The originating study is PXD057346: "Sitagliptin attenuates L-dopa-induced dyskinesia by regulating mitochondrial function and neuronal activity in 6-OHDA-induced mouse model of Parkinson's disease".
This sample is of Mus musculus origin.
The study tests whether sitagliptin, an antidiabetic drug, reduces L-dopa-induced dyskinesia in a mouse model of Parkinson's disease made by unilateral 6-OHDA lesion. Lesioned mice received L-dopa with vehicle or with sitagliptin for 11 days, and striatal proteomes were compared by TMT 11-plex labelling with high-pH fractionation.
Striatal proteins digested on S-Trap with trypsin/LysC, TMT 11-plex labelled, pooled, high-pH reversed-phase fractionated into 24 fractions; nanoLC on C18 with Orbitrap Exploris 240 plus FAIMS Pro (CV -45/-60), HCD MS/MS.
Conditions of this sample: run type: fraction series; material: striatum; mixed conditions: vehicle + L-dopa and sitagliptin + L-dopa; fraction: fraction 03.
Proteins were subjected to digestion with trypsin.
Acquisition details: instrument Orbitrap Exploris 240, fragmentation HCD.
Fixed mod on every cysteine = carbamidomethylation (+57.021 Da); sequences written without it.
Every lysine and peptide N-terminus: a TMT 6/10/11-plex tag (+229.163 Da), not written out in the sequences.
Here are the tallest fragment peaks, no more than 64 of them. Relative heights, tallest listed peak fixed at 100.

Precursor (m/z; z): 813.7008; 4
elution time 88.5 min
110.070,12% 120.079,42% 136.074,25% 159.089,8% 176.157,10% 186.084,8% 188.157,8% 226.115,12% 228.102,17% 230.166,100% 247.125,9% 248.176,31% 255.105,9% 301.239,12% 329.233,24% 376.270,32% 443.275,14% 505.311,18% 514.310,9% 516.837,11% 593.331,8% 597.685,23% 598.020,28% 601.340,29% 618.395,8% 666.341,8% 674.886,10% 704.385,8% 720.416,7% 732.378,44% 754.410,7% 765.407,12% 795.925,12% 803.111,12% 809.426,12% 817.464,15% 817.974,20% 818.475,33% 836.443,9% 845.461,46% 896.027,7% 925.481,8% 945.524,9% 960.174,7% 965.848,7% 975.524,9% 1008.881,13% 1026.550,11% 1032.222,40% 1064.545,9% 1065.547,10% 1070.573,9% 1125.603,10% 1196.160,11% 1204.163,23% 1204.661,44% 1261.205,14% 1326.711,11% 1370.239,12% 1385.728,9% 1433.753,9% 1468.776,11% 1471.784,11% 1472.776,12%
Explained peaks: y1 +K 376.270 | y2 +E 505.311 | y3 +L 618.395 | y5++ +GK 516.837 | y10++ 817.974 | y11++ +R 896.027 | y11+++ 597.685 | y16++ 1204.163 | y16+++ 803.111 | b1 +V 329.233 | b2 +N 443.275 | b3 +A 514.310 | b4 +S 601.340 | b5 +M 732.378 | b6 +L 845.461 | b8 +PQ 1070.573 | b12++ 809.426 | b7-NH3 925.481 | a1 301.239 | a5 704.385 | a6 817.464 | Imm-F 120.079 | Imm-Y 136.074 | whole tag 230.166 | y11+++ M+1 598.020 | y10++ M+1 818.475 | y16++ M+1 1204.661
Top candidate: VNASMLPQYIDRPVCFVGKLEK 99%
Molecular formula: C139[13C]12H246N33[15N]3O38S2 | Calculated mass: 3250.8179 Da | Share of listed intensity explained: 61% | Bonds covered: 13 of 21 | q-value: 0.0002 | Protein match: Replication protein A 14 kDa subunit (Rpa3, Q9CQ71) | Residues: 12-33 | Precursor neutral mass: 3250.774 Da | Order taken from the database: P7-Q8, Y9-D11, P13-V17, G18-K19